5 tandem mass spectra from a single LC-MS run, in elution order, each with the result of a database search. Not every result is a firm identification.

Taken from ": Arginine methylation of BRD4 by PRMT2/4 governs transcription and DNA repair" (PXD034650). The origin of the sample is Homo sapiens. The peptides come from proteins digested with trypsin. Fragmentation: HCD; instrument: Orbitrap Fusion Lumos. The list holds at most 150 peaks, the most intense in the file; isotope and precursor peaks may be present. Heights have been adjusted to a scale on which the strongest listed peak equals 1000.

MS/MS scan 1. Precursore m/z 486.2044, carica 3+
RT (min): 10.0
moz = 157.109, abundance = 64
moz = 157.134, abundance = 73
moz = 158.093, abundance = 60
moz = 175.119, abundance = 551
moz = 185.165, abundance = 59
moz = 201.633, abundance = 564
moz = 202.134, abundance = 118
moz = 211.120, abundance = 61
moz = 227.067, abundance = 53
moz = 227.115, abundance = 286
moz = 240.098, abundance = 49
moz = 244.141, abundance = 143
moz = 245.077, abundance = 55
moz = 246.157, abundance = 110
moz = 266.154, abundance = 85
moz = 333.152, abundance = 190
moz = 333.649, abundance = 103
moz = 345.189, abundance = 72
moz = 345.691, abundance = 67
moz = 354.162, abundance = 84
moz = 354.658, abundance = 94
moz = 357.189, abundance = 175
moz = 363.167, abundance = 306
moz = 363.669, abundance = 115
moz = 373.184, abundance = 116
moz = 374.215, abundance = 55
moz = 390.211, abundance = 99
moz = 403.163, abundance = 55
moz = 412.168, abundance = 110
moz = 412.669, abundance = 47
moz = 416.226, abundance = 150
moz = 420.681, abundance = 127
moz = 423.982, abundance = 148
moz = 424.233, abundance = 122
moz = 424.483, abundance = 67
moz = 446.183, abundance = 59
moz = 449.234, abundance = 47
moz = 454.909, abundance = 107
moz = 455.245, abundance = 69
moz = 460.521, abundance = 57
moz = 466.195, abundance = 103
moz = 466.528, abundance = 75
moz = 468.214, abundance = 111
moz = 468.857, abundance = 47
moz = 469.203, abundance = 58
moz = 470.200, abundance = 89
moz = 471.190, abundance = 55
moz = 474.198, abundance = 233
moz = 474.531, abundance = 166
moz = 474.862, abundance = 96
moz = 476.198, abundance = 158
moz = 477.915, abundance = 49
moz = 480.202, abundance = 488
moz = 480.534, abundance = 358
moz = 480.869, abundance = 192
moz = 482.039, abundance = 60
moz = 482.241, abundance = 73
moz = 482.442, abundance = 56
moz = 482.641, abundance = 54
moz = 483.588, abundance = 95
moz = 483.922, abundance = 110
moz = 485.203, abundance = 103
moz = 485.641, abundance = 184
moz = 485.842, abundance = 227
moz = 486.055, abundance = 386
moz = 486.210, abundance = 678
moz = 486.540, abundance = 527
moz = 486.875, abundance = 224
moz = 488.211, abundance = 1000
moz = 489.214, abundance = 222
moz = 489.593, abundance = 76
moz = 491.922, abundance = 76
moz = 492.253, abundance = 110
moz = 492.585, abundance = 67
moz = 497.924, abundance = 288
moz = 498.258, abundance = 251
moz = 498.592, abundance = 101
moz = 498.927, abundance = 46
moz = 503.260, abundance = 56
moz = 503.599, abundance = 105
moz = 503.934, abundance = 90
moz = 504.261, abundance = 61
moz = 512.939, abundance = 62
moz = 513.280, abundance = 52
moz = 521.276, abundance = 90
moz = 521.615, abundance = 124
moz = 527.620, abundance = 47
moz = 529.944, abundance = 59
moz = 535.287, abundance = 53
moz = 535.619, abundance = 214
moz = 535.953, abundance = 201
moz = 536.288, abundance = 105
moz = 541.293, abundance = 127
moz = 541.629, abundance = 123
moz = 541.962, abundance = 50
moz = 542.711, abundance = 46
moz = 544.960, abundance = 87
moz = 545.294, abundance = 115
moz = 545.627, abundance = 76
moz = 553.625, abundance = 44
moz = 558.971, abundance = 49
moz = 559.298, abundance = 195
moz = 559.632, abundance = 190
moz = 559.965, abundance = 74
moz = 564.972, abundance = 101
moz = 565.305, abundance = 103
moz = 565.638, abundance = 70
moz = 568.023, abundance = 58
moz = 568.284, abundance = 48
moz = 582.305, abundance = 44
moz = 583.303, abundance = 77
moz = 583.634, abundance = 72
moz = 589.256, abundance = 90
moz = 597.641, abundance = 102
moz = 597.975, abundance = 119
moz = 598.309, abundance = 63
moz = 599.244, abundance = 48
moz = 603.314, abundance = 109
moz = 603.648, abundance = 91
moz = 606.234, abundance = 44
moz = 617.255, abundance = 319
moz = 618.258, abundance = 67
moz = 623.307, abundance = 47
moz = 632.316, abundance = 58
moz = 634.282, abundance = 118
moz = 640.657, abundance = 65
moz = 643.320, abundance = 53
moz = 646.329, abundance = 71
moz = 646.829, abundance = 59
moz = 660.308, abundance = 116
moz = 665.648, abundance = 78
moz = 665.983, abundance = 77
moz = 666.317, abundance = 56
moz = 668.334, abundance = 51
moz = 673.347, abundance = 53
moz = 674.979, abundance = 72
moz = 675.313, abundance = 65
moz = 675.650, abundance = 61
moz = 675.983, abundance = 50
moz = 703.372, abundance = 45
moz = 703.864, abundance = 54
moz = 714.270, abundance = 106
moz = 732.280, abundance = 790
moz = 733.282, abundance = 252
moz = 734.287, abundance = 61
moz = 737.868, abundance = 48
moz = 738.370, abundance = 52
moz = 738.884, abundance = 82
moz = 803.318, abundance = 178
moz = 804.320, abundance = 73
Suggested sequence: SREDEDALEQAR + a calcium ion in place of two protons (+37.947 Da) (site open) (prob. 0.90)
Protein's organism: Homo sapiens
Labelled peaks: y1-H2O 157.109 | y1-NH3 158.093 | y1 175.119 | int ED-H2O 227.067 | b2-NH3 227.115 | b2 244.141 | int ED 245.077 | y2 246.157 | a3 345.189 | y6-H2O^2 354.162 | y6-NH3^2 354.658 | y3-NH3 357.189 | y6^2 363.167 | y6^2+i 363.669 | b3 373.184 | y3 374.215 | y7-NH3^2 412.168 | y7-NH3^2+i 412.669 | y7^2 420.681 | b4-H2O 470.200 | b4-NH3 471.190 | y8-H2O^2 476.198 | parent-H2O^3 480.202 | parent-H2O^3+i 480.534 | parent-H2O^3+2i 480.869 | b4 488.211 | b4+i 489.214 | y9^2 542.711 | a5 589.256 | b5-H2O 599.244 | b10^2 606.234 | b5 617.255 | b5+i 618.258 | b6-H2O 714.270 | b6 732.280 | b6+i 733.282 | b6+2i 734.287 | b7 803.318 | b7+i 804.320

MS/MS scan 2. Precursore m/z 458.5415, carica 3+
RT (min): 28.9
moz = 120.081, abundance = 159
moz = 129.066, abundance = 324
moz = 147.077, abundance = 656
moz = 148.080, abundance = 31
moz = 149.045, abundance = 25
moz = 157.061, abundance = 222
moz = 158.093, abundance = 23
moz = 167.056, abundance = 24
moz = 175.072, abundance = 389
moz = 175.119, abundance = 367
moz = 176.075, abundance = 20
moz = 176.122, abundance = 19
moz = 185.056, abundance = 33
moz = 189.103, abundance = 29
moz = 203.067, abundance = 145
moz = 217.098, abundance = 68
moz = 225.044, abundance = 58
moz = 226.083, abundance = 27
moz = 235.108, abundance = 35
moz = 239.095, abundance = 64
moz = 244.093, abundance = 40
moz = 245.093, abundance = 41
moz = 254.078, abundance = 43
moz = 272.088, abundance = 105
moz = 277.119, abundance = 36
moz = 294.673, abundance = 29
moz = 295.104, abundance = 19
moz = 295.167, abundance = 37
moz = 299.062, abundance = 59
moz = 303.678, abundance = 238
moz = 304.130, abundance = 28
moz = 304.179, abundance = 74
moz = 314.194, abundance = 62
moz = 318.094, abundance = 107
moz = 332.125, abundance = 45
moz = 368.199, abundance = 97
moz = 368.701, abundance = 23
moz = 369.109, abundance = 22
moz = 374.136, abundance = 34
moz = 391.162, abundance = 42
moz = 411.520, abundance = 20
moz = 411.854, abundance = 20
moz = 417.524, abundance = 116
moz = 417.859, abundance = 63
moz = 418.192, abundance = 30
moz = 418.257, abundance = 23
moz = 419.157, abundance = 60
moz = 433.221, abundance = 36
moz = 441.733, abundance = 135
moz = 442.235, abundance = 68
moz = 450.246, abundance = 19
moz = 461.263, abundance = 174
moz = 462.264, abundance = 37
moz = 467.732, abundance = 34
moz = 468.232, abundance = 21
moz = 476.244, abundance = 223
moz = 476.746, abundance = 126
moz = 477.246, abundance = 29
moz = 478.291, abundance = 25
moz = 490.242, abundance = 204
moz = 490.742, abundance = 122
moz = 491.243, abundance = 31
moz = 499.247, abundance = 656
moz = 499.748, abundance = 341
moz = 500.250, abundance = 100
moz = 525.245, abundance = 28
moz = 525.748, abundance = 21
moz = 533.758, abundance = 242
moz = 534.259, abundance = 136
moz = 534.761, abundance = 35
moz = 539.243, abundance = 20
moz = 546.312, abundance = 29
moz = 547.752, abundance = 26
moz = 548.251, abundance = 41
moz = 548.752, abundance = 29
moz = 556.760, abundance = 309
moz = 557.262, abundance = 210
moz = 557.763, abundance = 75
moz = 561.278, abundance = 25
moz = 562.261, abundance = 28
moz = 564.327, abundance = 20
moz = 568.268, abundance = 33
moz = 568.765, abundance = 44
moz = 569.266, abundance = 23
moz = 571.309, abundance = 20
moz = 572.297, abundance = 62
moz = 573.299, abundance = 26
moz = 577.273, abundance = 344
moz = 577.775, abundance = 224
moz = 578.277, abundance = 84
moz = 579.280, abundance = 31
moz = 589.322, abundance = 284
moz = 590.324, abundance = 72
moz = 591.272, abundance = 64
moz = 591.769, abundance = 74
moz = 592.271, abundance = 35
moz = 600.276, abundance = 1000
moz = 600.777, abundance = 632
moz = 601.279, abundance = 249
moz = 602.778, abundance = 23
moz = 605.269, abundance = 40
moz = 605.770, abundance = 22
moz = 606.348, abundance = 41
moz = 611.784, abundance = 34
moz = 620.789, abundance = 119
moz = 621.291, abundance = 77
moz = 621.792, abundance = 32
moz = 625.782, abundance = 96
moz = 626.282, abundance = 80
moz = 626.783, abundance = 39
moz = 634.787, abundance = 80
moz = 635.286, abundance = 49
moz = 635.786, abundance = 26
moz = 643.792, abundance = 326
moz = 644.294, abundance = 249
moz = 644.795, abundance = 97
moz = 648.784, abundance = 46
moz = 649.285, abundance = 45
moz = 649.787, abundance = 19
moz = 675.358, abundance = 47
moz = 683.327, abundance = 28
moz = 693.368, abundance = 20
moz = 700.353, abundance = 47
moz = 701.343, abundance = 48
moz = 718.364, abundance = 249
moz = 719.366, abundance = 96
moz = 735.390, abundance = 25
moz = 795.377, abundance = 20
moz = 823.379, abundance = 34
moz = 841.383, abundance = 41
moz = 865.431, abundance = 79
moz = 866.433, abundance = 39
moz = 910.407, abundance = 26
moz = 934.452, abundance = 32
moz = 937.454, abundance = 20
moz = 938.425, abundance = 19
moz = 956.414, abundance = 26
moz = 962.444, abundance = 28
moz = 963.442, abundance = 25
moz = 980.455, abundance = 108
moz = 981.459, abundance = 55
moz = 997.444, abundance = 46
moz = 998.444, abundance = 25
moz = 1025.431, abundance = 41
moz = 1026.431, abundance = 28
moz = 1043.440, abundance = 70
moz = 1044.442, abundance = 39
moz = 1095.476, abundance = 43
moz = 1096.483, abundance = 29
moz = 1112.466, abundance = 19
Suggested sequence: SSSDS(fo)FEQFRR (prob. 0.90)
Modified residues: formylation on S5 | Protein's organism: Homo sapiens
Labelled peaks: Imm-F 120.081 | a2 147.077 | a2+i 148.080 | b2-H2O 157.061 | y1-NH3 158.093 | b2 175.072 | y1 175.119 | b2+i 176.075 | y1+i 176.122 | int SD-H2O 185.056 | int SD 203.067 | b3-H2O 244.093 | int FE 277.119 | y4-NH3^2 295.167 | y4^2 303.678 | int FR 304.179 | y2-NH3 314.194 | int SDS(fo) 318.094 | y5^2 368.199 | y5^2+i 368.701 | y6-NH3^2 433.221 | y6^2 441.733 | y6^2+i 442.235 | y3-NH3 461.263 | y3-NH3+i 462.264 | y3 478.291 | y7-H2O^2 490.242 | y7-H2O^2+i 490.742 | y7-H2O^2+2i 491.243 | y7^2 499.247 | y7^2+i 499.748 | y7^2+2i 500.250 | y8-H2O^2 547.752 | y8-NH3^2 548.251 | y8-NH3^2+i 548.752 | y8^2 556.760 | y8^2+i 557.262 | y8^2+2i 557.763 | int EQFR 561.278 | y4-NH3 589.322 | y4-NH3+i 590.324 | y9-H2O^2 591.272 | y9-NH3^2 591.769 | y9-NH3^2+i 592.271 | y9^2 600.276 | y9^2+i 600.777 | y9^2+2i 601.279 | y4 606.348 | y10-H2O^2 634.787 | y10-H2O^2+i 635.286 | y10-H2O^2+2i 635.786 | y10^2 643.792 | y10^2+i 644.294 | y10^2+2i 644.795 | y5-NH3 718.364 | y5-NH3+i 719.366 | y5 735.390 | y6-NH3 865.431 | y6-NH3+i 866.433 | y7-NH3 980.455 | y7-NH3+i 981.459

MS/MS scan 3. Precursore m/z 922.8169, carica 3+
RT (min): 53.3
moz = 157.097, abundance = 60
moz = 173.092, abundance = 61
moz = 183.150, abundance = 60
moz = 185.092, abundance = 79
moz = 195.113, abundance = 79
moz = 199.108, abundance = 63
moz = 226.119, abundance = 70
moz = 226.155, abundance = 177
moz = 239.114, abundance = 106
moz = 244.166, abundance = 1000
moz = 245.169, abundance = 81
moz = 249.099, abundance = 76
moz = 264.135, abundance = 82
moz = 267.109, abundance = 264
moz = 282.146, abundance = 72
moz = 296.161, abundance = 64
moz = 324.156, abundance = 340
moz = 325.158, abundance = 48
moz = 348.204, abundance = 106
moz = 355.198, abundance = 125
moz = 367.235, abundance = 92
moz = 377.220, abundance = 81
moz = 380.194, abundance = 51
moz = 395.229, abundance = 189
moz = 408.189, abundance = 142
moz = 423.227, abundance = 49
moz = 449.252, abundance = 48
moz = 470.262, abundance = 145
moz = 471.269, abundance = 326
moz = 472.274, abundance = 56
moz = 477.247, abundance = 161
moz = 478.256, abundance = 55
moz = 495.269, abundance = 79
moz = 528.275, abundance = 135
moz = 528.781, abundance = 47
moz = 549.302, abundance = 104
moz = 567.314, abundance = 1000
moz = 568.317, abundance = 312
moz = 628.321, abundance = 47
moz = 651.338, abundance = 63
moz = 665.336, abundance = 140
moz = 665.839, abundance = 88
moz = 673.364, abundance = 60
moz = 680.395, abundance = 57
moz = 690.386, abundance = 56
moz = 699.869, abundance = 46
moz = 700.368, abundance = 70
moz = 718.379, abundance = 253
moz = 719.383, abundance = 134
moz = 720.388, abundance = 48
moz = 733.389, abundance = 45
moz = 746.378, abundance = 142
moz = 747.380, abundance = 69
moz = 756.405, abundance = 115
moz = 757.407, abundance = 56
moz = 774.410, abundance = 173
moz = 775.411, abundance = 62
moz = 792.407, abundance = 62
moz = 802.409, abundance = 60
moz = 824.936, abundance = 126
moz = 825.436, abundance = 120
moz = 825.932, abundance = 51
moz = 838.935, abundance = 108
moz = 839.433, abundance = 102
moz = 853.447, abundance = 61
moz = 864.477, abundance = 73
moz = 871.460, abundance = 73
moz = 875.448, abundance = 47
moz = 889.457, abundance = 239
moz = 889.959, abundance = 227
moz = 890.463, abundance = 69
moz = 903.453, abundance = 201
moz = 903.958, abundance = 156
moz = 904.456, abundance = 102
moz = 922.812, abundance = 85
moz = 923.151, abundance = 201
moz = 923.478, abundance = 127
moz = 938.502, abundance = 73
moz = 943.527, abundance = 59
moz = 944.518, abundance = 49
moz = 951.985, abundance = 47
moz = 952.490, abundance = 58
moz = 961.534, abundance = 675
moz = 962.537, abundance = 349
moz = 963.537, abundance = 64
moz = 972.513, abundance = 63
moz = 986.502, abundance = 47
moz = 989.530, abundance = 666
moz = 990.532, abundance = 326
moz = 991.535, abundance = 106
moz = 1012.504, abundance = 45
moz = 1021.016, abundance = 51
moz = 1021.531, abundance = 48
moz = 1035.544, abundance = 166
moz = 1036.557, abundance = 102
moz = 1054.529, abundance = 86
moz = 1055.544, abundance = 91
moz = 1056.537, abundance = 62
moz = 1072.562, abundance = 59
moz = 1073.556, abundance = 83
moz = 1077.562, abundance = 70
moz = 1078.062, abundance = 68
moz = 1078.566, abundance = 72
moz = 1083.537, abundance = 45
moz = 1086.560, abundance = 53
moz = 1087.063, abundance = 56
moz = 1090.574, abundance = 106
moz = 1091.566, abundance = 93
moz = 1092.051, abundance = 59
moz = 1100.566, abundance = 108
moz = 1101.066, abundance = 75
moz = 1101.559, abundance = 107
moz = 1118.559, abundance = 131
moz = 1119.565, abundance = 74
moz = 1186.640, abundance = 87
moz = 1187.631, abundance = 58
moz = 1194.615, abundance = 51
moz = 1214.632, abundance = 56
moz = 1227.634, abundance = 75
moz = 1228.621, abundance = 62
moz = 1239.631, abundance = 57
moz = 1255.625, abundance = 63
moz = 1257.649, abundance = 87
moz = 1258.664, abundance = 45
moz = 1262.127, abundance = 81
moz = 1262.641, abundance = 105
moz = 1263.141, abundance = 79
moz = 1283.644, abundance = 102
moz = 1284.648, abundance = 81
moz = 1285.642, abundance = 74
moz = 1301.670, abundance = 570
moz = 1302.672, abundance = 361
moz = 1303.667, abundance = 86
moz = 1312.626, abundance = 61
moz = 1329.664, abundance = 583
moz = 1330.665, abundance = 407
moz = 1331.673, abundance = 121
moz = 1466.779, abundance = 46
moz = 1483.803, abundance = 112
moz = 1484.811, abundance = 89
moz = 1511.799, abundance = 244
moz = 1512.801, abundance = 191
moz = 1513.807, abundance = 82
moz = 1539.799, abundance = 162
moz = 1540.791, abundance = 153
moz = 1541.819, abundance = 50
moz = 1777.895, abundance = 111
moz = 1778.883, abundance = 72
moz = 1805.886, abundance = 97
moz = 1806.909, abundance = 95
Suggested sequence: unidentified

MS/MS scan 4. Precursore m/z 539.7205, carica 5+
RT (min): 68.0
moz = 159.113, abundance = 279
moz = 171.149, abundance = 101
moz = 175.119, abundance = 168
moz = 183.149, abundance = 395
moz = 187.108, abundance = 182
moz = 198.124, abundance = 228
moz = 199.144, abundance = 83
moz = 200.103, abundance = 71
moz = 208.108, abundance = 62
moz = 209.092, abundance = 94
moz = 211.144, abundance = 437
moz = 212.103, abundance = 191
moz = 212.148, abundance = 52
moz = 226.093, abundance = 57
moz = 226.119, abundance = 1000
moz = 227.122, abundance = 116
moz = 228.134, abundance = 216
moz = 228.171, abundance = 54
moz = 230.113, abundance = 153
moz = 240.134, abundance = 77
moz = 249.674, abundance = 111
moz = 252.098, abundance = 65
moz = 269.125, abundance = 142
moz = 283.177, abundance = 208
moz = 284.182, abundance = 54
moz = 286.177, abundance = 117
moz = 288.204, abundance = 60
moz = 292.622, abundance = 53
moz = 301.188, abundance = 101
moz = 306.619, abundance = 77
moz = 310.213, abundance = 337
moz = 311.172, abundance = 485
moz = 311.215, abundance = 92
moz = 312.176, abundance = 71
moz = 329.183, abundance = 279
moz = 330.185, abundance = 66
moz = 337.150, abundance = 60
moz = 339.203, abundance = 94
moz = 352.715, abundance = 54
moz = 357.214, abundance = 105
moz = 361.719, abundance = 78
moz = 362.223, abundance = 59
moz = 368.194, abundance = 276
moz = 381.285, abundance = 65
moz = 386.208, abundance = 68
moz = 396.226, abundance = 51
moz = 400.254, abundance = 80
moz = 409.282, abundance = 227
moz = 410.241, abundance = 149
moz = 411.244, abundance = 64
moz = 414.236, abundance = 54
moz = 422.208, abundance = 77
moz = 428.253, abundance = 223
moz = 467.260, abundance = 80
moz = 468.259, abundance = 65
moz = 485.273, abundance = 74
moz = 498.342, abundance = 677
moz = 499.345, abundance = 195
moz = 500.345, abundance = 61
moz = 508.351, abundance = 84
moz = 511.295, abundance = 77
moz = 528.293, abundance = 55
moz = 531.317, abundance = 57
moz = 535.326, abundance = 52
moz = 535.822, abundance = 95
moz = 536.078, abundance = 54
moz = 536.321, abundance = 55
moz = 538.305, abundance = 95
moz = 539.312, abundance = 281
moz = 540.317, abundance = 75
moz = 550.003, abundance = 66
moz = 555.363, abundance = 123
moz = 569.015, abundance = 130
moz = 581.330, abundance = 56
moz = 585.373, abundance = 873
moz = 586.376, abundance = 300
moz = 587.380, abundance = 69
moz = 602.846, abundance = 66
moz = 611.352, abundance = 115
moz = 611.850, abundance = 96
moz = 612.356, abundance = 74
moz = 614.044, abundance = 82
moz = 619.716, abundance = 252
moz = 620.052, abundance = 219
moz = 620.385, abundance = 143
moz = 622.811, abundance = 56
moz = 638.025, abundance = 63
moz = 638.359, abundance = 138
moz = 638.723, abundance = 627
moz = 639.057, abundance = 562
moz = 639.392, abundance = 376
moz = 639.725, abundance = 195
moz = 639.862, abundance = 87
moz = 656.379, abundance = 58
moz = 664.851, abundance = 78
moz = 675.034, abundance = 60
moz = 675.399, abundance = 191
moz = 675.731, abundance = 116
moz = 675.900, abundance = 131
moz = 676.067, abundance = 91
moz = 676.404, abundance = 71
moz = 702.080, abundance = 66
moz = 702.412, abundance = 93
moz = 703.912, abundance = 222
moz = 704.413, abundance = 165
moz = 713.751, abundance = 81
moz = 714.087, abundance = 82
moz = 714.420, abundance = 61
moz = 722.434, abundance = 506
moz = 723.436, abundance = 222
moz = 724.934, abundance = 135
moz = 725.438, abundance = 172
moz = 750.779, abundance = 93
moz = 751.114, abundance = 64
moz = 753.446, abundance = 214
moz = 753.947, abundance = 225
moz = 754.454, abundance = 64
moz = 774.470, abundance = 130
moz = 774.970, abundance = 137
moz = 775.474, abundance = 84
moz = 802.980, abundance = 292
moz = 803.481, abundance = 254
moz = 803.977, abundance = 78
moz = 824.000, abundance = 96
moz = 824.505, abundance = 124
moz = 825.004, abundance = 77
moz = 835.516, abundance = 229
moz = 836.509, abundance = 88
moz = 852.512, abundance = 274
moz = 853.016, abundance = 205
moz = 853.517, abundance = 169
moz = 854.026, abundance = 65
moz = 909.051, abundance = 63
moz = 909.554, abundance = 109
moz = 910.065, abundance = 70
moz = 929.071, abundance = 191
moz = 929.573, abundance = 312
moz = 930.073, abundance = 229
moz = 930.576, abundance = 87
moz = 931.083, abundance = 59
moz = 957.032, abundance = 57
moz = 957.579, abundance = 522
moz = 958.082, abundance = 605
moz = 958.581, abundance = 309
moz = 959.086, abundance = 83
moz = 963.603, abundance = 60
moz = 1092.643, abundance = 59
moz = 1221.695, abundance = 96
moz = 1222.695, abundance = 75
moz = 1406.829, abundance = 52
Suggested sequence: AASVVQPQPLVVVK(cam)EEKIHSPIIR (prob. 0.75); or AASVVQPQPLVVVKE(cam)EKIHSPIIR (prob. 0.05)
Labelled peaks, taking the likeliest candidate: int SV-CO 159.113 | int VV-CO 171.149 | y1 175.119 | int PL-CO 183.149 | int SV 187.108 | int QP-CO 198.124 | int VV 199.144 | int PL 211.144 | b3-H2O 212.103 | int PL+i 212.148 | int QP 226.119 | int QP+i 227.122 | int VQ 228.134 | b3 230.113 | y4^2 249.674 | int SVV 286.177 | y2 288.204 | a4 301.188 | int PLV 310.213 | b4-H2O 311.172 | int PLV+i 311.215 | b4-H2O+i 312.176 | b4 329.183 | b4+i 330.185 | int QPL 339.203 | y6-H2O^2 352.715 | int ASVV 357.214 | y6^2 361.719 | y6^2+i 362.223 | int VK(cam)E-H2O 396.226 | a5 400.254 | int PLVV 409.282 | b5-H2O 410.241 | b5-H2O+i 411.244 | int VK(cam)E 414.236 | b5 428.253 | y4 498.342 | y4+i 499.345 | y4+2i 500.345 | int PLVVV 508.351 | int PQPLV 535.326 | y5 585.373 | y5+i 586.376 | y5+2i 587.380 | y10-NH3^2 602.846 | y10^2 611.352 | y10^2+i 611.850 | y10^2+2i 612.356 | y16^3 638.723 | y16^3+i 639.057 | y16^3+2i 639.392 | y16^3+3i 639.725 | y11^2 703.912 | y11^2+i 704.413 | y18^3 713.751 | y18^3+i 714.087 | y18^3+2i 714.420 | y6 722.434 | y6+i 723.436 | y12^2 753.446 | y12^2+i 753.947 | y12^2+2i 754.454 | y13^2 802.980 | y13^2+i 803.481 | y13^2+2i 803.977 | y7 835.516 | y14^2 852.512 | y14^2+i 853.016 | y14^2+2i 853.517 | y14^2+3i 854.026 | y15^2 909.051 | y15^2+i 909.554 | y16^2 957.579 | y16^2+i 958.082 | y16^2+2i 958.581 | y16^2+3i 959.086 | y8 963.603 | y9 1092.643 | y10 1221.695 | y10+i 1222.695 | y11 1406.829

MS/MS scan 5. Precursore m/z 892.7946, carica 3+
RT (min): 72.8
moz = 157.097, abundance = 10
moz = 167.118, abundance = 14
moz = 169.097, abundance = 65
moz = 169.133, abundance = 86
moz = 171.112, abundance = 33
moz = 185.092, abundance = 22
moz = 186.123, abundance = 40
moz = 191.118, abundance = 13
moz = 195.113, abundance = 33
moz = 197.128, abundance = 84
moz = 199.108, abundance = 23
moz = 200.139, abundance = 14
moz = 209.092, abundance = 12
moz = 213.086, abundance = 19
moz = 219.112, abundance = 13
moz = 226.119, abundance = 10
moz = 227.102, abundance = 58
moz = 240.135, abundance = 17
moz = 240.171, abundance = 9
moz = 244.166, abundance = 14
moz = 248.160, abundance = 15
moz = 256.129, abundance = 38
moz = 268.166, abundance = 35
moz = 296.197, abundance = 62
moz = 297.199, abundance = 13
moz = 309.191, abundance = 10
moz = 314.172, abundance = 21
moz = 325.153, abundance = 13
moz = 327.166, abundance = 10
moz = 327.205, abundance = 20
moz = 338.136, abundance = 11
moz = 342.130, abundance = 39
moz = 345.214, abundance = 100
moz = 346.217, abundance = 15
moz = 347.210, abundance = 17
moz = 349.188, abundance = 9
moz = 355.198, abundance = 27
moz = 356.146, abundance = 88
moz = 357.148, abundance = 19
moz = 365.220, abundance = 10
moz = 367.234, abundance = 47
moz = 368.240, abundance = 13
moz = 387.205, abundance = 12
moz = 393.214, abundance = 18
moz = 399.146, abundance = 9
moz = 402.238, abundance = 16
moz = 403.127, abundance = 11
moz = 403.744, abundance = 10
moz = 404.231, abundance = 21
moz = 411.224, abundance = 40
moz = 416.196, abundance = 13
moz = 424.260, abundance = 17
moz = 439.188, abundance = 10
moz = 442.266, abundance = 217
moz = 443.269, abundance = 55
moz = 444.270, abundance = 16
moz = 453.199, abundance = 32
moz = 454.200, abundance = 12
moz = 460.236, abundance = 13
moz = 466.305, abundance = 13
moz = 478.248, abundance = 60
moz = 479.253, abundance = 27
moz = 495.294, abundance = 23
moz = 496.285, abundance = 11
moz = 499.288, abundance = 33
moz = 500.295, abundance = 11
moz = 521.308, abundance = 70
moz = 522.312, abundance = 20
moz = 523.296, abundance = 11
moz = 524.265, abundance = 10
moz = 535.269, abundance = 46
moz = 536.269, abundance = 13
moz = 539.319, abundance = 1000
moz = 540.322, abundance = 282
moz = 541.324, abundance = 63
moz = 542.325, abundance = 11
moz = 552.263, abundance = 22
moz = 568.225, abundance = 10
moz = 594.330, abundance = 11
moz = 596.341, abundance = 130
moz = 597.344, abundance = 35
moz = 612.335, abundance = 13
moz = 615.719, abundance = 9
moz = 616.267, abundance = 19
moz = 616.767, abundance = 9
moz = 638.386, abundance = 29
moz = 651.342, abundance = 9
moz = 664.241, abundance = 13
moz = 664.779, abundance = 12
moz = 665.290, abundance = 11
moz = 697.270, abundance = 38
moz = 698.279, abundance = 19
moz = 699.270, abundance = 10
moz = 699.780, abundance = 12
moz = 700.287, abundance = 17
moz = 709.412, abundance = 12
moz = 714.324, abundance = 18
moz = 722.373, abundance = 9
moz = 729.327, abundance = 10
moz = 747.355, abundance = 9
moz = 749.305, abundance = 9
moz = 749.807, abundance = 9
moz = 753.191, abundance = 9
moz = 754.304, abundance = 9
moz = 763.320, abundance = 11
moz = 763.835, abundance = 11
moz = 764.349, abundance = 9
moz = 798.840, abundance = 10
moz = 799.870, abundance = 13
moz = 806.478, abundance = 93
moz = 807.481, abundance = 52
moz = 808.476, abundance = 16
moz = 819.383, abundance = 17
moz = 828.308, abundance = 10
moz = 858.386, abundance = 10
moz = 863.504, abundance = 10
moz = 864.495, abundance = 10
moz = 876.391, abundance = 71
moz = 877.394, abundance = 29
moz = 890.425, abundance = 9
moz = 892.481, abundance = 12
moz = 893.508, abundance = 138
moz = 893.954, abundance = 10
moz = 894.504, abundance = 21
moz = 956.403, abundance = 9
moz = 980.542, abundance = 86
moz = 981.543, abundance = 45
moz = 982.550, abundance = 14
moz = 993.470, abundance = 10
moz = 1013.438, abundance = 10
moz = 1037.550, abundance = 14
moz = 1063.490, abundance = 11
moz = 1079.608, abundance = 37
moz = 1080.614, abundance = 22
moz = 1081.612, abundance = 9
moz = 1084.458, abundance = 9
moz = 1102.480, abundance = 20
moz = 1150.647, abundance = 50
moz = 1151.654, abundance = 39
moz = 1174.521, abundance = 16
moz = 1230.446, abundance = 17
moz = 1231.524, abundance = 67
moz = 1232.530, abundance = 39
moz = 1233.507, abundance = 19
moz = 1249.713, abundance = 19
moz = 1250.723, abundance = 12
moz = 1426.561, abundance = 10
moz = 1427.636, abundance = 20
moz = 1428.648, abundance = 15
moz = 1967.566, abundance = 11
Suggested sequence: FAKMPD(cam)EPEEPVVAVSSPAVPPPTK (prob. 0.30); or FAKMPDE(cam)PEEPVVAVSSPAVPPPTK (prob. 0.30); or FAK(cam)MPDEPEEPVVAVSSPAVPPPTK (prob. 0.05)
Labelled peaks, taking the likeliest candidate: int SP-CO 157.097 | int PP-CO 167.118 | int PA 169.097 | int PV-CO 169.133 | int VA 171.112 | int SP 185.092 | a2 191.118 | int PP 195.113 | int PV 197.128 | int PT 199.108 | int AK 200.139 | int EP-H2O 209.092 | b2 219.112 | int EP 227.102 | y2 248.160 | int SPA 256.129 | int PAV 268.166 | int PVV 296.197 | int PVV+i 297.199 | y3-H2O 327.205 | int EPE-H2O 338.136 | y3 345.214 | y3+i 346.217 | b3 347.210 | int SPAV 355.198 | int EPE 356.146 | int EPE+i 357.148 | int PAVP 365.220 | int PVVA 367.234 | int PVVA+i 368.240 | int PPPT 393.214 | y8^2 403.744 | y4-H2O 424.260 | y4 442.266 | y4+i 443.269 | y4+2i 444.270 | int PEEP 453.199 | int PEEP+i 454.200 | b4-H2O 460.236 | int PVVAV 466.305 | b4 478.248 | b4+i 479.253 | y5-H2O 521.308 | y5-H2O+i 522.312 | y5 539.319 | y5+i 540.322 | y5+2i 541.324 | y5+3i 542.325 | int PEEPV 552.263 | b10^2 616.267 | b10^2+i 616.767 | y6 638.386 | b12^2 714.324 | b6 747.355 | y8 806.478 | y8+i 807.481 | b7-H2O 858.386 | b7 876.391 | b7+i 877.394 | y10 980.542 | y10+i 981.543 | y10+2i 982.550 | y11 1079.608 | y11+i 1080.614 | y11+2i 1081.612 | b9 1102.480 | y12 1150.647 | y12+i 1151.654 | b10 1231.524 | b10+i 1232.530 | y13 1249.713 | y13+i 1250.723 | b12 1427.636 | b12+i 1428.648